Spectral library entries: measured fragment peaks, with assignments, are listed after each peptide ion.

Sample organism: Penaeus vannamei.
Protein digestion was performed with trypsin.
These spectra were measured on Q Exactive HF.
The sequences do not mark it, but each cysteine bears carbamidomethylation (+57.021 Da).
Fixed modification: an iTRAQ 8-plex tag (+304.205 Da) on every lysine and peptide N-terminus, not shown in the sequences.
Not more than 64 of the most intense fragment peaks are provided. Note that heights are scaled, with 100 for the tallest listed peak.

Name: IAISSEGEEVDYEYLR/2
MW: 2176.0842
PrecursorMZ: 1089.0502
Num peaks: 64
110.072 5
136.075 13 imm Y
139.086 22
141.093 33
145.100 6
147.109 27
149.116 20
156.076 3
157.096 9
158.092 4 y(1)-NH3
159.103 9
175.119 38 y(1)
190.151 3
201.181 7
203.183 21
205.190 18
219.190 4
221.193 13
223.200 8
249.159 4
251.102 3
253.078 6
267.134 3
269.141 3
288.203 6 y(2)
293.112 5 internal-YE
304.222 11
305.206 33
356.144 4
390.295 20 a(1)
417.294 6
418.289 100 b(1)
434.236 15 y(3)-NH3
451.264 18 y(3)
461.330 5 a(2)
489.327 76 b(2)
489.408 4
574.413 6 a(3)
580.309 4 y(4)
602.411 25 b(3)
689.441 8 b(4)
743.370 69 y(5)
858.396 5 y(6)
880.393 3 y(15)²⁺
905.519 4 b(6)
957.464 10 y(7)
962.537 3 b(7)
1086.515 8 y(8)
1220.619 4 b(9)
1272.583 15 y(10)
1401.639 4 y(11)
1434.724 5 b(11)
1435.699 4
1488.654 10 y(12)
1489.638 6
1575.667 19 y(13)
1576.674 24 y(13) 13C
1688.753 12 y(14)
1690.749 4
1759.803 25 y(15)
1872.898 16
1873.886 21
1874.859 12
2029.992 4
Estimated probability: 99%